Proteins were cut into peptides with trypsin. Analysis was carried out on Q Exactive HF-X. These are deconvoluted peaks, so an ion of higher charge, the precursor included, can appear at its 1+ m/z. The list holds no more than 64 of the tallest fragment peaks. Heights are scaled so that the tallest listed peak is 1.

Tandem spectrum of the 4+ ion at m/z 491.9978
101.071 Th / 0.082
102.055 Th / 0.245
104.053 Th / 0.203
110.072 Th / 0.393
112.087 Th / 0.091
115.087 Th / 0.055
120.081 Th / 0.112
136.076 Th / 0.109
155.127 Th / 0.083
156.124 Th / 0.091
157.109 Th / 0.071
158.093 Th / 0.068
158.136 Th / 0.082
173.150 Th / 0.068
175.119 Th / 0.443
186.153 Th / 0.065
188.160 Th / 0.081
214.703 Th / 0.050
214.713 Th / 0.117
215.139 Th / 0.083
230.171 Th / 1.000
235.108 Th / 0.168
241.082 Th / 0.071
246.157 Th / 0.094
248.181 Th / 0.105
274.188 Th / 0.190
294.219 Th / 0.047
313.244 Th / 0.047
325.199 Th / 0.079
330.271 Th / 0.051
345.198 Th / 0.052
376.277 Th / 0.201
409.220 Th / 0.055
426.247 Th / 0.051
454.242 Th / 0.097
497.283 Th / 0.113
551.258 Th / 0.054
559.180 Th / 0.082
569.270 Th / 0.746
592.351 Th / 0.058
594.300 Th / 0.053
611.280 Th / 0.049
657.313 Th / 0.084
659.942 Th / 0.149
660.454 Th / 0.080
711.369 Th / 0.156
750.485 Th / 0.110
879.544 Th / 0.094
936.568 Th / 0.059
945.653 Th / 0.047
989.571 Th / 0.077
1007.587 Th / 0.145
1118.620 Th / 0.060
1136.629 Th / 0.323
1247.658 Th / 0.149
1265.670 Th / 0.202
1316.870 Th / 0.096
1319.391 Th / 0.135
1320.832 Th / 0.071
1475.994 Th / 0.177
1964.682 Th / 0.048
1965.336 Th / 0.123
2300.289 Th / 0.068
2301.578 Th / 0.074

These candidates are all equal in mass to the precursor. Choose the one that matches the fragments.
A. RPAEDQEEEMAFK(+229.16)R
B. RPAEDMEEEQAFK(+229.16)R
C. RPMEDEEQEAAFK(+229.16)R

Which one? B, RPAEDMEEEQAFK(+229.16)R. Ion types: b and y; matched: 5 for A, 8 for B and 2 for C.

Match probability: 99%
Peak assignments:
imm. Q: 101.071
imm. E: 102.055
imm. M: 104.053
imm. R-NH3: 112.087
imm. F: 120.081
y1-H2O: 157.109
y1-NH3: 158.093
y1: 175.119
whole tag: 230.171
b3: 325.199
a4: 426.247
b4: 454.242
b5-H2O: 551.258
b5: 569.270
y4: 750.485
y6-H2O: 989.571
y6: 1007.587
y7-H2O: 1118.620
y7: 1136.629
y8-H2O: 1247.658
y8: 1265.670